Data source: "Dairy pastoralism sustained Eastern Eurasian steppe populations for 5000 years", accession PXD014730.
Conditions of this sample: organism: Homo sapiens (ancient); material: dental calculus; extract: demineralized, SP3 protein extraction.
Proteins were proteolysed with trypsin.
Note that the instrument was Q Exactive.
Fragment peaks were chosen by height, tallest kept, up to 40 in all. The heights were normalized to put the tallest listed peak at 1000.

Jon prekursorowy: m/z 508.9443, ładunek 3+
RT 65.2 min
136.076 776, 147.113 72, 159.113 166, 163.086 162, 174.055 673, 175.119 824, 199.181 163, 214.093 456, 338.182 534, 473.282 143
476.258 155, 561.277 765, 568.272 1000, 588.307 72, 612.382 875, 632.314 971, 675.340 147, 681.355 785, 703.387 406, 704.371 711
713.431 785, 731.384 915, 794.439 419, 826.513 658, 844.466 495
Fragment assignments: 175.12 -> y1, 338.18 -> y2, 568.27 -> y4, 681.36 -> y5, 794.44 -> y6, 561.28 -> b5, 632.31 -> b6, 731.38 -> b7, 844.47 -> b8, 703.39 -> a7, 136.08 -> immonium Y
Sequence: FRAADAVLLTEYR (confidence 99%)
Calculated mass: 1523.8096 Da | Error: +0.9 ppm | Explained intensity: 60% | Bonds covered: 7 of 12 | Stretches of unproven order: F1-D5, T10-E11